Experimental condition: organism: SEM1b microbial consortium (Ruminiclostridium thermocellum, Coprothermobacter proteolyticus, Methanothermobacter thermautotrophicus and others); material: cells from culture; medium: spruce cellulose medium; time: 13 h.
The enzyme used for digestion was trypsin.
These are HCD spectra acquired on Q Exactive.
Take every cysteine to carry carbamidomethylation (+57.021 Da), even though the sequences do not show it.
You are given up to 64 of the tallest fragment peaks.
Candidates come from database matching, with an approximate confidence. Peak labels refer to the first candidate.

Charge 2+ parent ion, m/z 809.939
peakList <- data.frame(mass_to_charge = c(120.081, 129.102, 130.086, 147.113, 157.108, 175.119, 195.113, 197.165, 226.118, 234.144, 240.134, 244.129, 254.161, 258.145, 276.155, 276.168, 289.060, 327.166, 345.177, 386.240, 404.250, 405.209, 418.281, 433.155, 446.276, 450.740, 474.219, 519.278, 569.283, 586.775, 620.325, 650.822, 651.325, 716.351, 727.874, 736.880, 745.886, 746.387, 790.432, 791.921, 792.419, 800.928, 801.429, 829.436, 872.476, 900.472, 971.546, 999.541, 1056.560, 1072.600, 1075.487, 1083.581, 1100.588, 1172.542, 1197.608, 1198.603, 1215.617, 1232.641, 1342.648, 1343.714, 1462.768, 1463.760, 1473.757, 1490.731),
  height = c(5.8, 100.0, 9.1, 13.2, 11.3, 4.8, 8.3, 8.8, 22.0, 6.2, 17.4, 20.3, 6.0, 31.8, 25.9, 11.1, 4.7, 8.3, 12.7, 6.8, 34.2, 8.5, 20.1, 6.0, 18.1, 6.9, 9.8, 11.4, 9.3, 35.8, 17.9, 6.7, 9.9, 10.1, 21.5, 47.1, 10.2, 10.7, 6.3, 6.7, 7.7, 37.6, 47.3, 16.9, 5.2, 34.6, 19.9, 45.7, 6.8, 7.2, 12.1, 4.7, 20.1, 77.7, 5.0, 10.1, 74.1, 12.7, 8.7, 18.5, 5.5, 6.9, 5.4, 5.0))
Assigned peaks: 147.113 y1+; 276.155 y2+; 404.250 y3+; 519.278 y4+; 620.325 y5+; 790.432 y7+; 1462.768 y12+; 254.161 b2+; 569.283 b4+; 716.351 b5+; 829.436 b6+; 900.472 b7+; 450.740 b7++; 999.541 b8+; 1100.588 b9+; 1215.617 b10+; 1343.714 b11+; 736.880 b12++; 129.102 y1-H2O+; 130.086 y1-NH3+; 258.145 y2-H2O+; 386.240 y3-H2O+; 1197.608 b10-H2O+; 727.874 b12-H2O++; 872.476 a7+; 971.546 a8+; 1072.600 a9+; 800.928 prec-H2O++; 244.129 DK internal; 327.166 TDK-H2O internal; 345.177 TDK internal; 474.219 TDKE internal; 120.081 immonium F; 801.429 prec-H2O++ iso1; 1463.760 y12+ iso1
Leading candidate: RPWEFIAVTDKEK
Confidence in the match: good, 90%
Modified residues: none | Chemical formula: C75H115N19O21 | Calculated monoisotopic mass: 1617.8515 Da | Measured neutral mass: 1617.863 Da
Probably co-isolated: KFGLPPVEETDETR (2+), giving 175.119 y1+; 276.168 y2+; 405.209 y3+; 446.276 b4+; 1075.487 y9+; 1172.542 y10+; 1342.648 b12+